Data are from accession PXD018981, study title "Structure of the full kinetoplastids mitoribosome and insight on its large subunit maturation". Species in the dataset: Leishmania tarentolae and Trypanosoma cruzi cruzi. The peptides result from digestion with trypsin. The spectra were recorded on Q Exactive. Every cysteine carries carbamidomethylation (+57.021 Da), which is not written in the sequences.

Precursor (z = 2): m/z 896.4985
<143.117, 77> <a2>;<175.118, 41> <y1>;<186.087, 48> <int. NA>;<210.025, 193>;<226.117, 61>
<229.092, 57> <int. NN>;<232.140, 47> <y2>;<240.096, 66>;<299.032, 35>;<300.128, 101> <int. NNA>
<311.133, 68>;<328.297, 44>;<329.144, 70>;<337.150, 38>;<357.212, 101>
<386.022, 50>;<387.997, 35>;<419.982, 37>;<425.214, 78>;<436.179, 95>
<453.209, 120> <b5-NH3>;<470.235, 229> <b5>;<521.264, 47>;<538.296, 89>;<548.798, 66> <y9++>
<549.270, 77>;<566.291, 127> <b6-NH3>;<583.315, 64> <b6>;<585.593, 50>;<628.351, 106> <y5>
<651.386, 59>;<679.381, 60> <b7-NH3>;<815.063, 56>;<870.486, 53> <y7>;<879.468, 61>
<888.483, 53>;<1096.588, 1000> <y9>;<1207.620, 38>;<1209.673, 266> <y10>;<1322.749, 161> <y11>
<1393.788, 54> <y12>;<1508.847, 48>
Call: GINNALLPENKPWLGR (confidence 99%)
PTMs: none
Error: +1.8 ppm
Matched intensity: 63%
Bonds covered: 8 of 15
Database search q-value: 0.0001
Neutral mass: 1790.982 Da